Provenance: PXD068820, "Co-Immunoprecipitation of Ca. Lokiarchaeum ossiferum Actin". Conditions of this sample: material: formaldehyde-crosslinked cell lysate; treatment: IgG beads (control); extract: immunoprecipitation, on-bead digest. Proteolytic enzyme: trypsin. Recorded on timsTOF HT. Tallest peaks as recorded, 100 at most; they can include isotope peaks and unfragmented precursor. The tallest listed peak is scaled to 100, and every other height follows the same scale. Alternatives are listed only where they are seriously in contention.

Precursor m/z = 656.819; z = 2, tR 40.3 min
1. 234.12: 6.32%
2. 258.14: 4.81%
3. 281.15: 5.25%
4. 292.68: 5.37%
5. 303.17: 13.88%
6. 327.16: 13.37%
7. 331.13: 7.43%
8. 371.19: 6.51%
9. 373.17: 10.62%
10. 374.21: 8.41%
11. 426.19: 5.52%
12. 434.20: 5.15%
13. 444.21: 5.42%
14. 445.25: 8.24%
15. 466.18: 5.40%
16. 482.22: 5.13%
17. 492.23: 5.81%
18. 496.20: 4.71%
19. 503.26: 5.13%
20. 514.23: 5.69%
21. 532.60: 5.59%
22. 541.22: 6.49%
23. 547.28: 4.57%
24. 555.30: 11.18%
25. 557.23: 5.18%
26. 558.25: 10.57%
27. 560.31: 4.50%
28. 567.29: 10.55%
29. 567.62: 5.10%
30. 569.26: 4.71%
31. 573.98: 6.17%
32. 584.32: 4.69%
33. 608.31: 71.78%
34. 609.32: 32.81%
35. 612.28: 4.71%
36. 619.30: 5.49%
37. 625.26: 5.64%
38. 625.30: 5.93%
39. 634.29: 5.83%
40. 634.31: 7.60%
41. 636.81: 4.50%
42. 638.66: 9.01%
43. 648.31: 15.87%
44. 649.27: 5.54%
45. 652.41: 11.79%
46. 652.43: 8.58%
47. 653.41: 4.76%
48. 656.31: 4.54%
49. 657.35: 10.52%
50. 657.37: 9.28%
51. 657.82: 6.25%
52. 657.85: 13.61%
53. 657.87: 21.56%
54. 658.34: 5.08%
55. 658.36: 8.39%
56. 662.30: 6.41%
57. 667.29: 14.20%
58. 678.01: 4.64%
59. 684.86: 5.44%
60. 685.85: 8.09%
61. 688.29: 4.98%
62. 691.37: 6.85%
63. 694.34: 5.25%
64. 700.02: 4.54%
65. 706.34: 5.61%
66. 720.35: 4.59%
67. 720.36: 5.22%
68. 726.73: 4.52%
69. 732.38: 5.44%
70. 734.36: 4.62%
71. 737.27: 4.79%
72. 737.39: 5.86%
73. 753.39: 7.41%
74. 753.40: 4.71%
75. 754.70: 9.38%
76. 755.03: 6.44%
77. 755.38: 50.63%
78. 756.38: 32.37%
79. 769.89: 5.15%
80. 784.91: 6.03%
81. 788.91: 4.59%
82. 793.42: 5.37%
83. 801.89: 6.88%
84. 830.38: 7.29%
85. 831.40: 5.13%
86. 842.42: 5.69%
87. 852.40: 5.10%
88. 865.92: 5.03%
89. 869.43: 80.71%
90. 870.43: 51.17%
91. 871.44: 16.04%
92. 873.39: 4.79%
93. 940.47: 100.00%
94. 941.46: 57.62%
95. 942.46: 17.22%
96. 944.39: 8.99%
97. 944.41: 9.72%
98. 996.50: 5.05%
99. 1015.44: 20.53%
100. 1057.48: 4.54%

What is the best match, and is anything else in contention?
1) DGSLANFYAAGAR, probability 99%

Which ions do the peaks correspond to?
mz,ion
303.17,y(3)
374.21,y(4)
445.25,y(5)
608.31,y(6)
755.38,y(7)
869.43,y(8)
940.47,y(9)
373.17,b(4)
444.21,b(5)
558.25,b(6)
852.40,y(8)-NH3
426.19,b(5)-H2O
541.22,b(6)-NH3
688.29,b(7)-NH3
648.31,parent-NH3(2+)
609.32,y(6) iso1
756.38,y(7) iso1
870.43,y(8) iso1
871.44,y(8) iso2
941.46,y(9) iso1
942.46,y(9) iso2

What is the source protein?
3-isopropylmalate dehydratase large subunit (NEF87_000074, A0ABY6HMI2), residues 370 to 382.

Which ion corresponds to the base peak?
The ion at m/z 940.47 is y(9), corresponding to the last 9 residues (ANFYAAGAR), charge 1+.

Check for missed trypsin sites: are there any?
Zero missed sites.